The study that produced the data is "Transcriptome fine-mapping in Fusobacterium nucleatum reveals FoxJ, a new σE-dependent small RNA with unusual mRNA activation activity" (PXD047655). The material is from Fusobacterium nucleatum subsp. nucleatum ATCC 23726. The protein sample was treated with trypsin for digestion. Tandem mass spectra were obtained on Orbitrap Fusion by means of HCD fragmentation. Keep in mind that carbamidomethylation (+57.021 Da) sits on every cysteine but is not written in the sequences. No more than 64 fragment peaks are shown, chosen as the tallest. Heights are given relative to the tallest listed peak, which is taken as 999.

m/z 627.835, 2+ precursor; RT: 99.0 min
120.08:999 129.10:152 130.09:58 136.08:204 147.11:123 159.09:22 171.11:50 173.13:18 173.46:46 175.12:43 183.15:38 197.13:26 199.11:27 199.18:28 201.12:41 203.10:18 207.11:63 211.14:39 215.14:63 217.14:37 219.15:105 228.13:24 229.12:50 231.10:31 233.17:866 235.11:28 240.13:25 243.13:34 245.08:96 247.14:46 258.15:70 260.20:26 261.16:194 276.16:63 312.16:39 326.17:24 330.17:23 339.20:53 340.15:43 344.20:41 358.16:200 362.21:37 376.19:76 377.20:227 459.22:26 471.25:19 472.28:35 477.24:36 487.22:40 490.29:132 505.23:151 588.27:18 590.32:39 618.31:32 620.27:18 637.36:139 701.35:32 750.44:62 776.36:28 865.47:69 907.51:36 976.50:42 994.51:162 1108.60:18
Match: FIEDIFLTEK (0.99)
Theoretical neutral mass: 1253.6544 Da | Measured neutral mass: 1253.655 Da | Stretches of unproven order: F1-I2
Explained peaks:
120.08 999 F immonium
129.10 152 y1-H2O
130.09 58 y1-NH3
136.08 204 ?
147.11 123 y1
159.09 22 ?
171.11 50 ?
173.13 18 ?
173.46 46 ?
175.12 43 ?
183.15 38 ?
197.13 26 int LT-H2O
199.11 27 ?
199.18 28 ?
201.12 41 int DI-CO
203.10 18 int TE-CO
207.11 63 ?
211.14 39 ?
215.14 63 int LT
217.14 37 ?
219.15 105 ?
228.13 24 ?
229.12 50 int DI
231.10 31 int TE
233.17 866 a2
235.11 28 ?
240.13 25 ?
243.13 34 int IE
245.08 96 int ED
247.14 46 ?
258.15 70 y2-H2O
260.20 26 ?
261.16 194 b2
276.16 63 y2
312.16 39 ?
326.17 24 ?
330.17 23 ?
339.20 53 ?
340.15 43 int IED-H2O
344.20 41 ?
358.16 200 int IED
362.21 37 a3
376.19 76 int DIF
377.20 227 y3
459.22 26 ?
471.25 19 int IEDI
472.28 35 y4-H2O
477.24 36 a4
487.22 40 b4-H2O
490.29 132 y4
505.23 151 b4
588.27 18 ?
590.32 39 a5
618.31 32 b5
620.27 18 ?
637.36 139 y5
701.35 32 ?
750.44 62 y6
776.36 28 ?
865.47 69 y7
907.51 36 ?
976.50 42 y8-H2O
994.51 162 y8
1108.60 18 ?